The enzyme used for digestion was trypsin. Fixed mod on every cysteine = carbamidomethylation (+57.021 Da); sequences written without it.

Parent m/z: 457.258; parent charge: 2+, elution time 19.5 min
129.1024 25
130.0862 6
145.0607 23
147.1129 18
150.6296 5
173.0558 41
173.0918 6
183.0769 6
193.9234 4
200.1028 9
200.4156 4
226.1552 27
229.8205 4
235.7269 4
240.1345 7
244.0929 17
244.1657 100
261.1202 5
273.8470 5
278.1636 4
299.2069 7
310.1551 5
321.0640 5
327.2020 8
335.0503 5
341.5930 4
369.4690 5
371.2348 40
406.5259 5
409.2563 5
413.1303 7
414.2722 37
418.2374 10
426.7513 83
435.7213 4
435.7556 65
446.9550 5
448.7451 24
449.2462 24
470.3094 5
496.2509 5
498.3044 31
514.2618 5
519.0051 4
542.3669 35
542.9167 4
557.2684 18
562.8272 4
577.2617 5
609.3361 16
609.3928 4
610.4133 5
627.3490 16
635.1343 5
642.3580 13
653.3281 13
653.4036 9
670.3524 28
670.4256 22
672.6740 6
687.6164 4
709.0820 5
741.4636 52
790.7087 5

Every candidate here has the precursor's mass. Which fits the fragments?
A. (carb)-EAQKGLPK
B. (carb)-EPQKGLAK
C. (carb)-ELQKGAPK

Chosen: A ((carb)-EAQKGLPK). Count of matched b and y ions: 11 for A, 4 for B and 6 for C.

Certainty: 90%
Fragment ions:
- y1-H2O, 129.1024
- y1-NH3, 130.0862
- a1, 145.0607
- y1, 147.1129
- b1, 173.0558
- internal AQ, 200.1028
- y2-H2O, 226.1552
- b2, 244.0929
- y2, 244.1657
- internal KGL, 299.2069
- y6-NH3^2, 327.2020
- y7^2, 371.2348
- y4, 414.2722
- precursor-NH3^2, 448.7451
- precursor-NH3^2 13C, 449.2462
- y5, 542.3669
- b5, 557.2684
- a6, 642.3580
- b6-NH3, 653.3281
- y6-NH3, 653.4036
- b6, 670.3524
- y6, 670.4256
- y7, 741.4636